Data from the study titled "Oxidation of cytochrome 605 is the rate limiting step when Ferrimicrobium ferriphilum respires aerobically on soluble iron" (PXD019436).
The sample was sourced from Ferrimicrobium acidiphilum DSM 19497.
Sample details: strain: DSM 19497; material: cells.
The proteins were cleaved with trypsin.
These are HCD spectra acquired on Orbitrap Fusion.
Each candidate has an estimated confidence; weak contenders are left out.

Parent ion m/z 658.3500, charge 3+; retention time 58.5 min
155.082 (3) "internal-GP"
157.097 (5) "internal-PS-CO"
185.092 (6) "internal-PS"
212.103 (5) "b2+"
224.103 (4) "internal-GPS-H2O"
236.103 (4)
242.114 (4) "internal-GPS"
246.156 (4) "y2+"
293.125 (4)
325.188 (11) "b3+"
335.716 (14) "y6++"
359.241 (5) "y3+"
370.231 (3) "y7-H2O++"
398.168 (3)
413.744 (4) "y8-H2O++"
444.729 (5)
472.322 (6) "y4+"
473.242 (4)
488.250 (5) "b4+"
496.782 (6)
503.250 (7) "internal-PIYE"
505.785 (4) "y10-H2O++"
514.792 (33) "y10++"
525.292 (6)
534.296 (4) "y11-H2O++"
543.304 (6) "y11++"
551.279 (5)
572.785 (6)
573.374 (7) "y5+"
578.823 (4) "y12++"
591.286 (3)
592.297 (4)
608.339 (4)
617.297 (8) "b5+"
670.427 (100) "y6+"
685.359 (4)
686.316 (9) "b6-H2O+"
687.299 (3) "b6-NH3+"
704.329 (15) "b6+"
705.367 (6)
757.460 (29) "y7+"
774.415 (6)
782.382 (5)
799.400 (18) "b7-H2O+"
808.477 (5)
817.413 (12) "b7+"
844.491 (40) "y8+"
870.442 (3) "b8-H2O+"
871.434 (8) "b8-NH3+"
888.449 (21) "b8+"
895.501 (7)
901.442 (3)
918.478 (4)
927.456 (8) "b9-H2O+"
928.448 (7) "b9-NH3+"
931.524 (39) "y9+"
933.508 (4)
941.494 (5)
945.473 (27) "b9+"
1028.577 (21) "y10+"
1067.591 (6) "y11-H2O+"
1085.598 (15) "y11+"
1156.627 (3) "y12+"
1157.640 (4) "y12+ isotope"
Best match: NPIYESLAGPSSSPTLLAR
Confidence: 98%
Competing matches: none in contention
Elemental formula: C87H141N23O29 | Explained intensity: 84% | Bonds covered: 16 of 18 | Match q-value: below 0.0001 | Protein match: Lipoprotein LpqB (FEAC_19450, A0A0D8FST7) | Residues: 192-210 | Order not fixed by the main ion series: N1-P2, A18-R19